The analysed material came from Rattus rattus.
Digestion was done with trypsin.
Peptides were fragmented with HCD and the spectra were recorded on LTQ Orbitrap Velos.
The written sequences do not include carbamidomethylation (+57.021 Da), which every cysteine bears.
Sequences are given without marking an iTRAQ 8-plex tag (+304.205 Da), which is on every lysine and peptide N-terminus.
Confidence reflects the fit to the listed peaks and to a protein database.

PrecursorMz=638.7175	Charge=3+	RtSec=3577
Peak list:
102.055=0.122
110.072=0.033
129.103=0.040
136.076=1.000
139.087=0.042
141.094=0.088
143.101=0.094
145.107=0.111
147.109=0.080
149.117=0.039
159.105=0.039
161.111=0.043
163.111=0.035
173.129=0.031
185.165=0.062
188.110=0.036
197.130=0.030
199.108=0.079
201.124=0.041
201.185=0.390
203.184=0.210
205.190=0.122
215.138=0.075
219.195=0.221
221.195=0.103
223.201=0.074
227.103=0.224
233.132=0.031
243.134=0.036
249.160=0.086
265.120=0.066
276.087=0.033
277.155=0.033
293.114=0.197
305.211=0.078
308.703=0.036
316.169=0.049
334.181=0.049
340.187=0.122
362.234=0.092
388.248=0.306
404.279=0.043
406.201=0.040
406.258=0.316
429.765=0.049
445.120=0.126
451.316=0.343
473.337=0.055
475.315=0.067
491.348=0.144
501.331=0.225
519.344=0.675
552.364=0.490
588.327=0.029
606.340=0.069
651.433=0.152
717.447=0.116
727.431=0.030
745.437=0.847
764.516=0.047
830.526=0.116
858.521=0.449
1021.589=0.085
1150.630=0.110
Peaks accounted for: 451.316 y1 +K | 552.364 y2 +T | 651.433 y3 +V | 764.516 y4 +L | 406.258 b1 +T | 519.344 b2 +L | 745.437 b4 +PE | 858.521 b5 +L | 1021.589 b6 +Y | 1150.630 b7 +E | 501.331 b2-H2O | 727.431 b4-H2O | 491.348 a2 | 717.447 a4 | 830.526 a5 | 173.129 VT-CO internal | 199.108 PE-CO internal | 201.124 VT internal | 215.138 EL-CO internal | 227.103 PE internal | 243.134 EL internal | 249.160 LY-CO internal | 265.120 YE-CO internal | 277.155 LY internal | 293.114 YE internal | 340.187 LPE internal | 406.201 ELY internal | 102.055 imm E | 136.076 imm Y | 305.211 whole tag
Match: TLPELYELVTK
Probability correct: 0.99
Could also be: none in contention
Mods: only the fixed ones; Theoretical neutral mass: 1913.1335 Da; Mass error: -1.5 ppm; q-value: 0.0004; Protein: Plasma alpha-L-fucosidase (Fuca2, Q6AYS4); Residues: 201-211